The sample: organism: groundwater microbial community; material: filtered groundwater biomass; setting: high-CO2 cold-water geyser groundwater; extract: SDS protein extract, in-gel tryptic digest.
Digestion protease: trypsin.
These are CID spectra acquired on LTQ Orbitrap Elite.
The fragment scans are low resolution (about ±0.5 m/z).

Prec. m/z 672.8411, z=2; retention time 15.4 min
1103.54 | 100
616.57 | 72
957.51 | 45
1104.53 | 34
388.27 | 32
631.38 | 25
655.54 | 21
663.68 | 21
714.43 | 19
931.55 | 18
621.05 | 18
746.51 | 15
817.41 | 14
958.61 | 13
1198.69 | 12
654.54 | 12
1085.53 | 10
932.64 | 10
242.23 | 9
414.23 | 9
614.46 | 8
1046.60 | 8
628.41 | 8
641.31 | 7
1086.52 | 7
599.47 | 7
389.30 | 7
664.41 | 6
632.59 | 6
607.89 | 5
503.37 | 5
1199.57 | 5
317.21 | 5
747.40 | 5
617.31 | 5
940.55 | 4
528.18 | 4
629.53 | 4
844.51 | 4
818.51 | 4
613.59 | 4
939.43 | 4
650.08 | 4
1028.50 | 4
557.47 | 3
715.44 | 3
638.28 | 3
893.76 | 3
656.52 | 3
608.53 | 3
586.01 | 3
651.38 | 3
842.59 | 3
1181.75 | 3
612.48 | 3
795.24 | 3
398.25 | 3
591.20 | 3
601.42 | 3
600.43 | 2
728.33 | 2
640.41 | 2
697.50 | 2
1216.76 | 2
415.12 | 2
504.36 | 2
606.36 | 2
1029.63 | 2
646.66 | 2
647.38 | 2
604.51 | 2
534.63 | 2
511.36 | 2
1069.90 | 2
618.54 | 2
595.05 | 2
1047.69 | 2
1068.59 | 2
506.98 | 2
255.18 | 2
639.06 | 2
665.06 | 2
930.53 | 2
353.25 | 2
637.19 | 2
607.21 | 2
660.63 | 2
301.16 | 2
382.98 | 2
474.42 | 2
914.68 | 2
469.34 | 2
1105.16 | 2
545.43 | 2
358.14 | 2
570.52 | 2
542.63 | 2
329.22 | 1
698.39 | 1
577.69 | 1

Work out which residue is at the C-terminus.
Residue: lysine (K).

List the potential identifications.
IKGDNADQDAGIK
ID confidence: 85%
Runners-up: LKGDNADQDAGIK (15%)

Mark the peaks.
317.21 -> y3; 388.27 -> y4; 503.37 -> y5; 631.38 -> y6; 746.51 -> y7; 817.41 -> y8; 931.55 -> y9; 1046.60 -> y10; 1103.54 -> y11; 616.57 -> y12^2; 242.23 -> b2; 414.23 -> b4; 599.47 -> b6; 714.43 -> b7; 842.59 -> b8; 957.51 -> b9; 1085.53 -> b11; 1198.69 -> b12; 728.33 -> y7-18; 511.36 -> b5-17; 939.43 -> b9-18; 663.68 -> parent-18^2; 389.30 -> y4 iso1; 415.12 -> b4 iso1; 504.36 -> y5 iso1; 600.43 -> b6 iso1; 715.44 -> b7 iso1; 747.40 -> y7 iso1; 818.51 -> y8 iso1; 932.64 -> y9 iso1; 958.61 -> b9 iso1; 1047.69 -> y10 iso1; 1104.53 -> y11 iso1; 1199.57 -> b12 iso1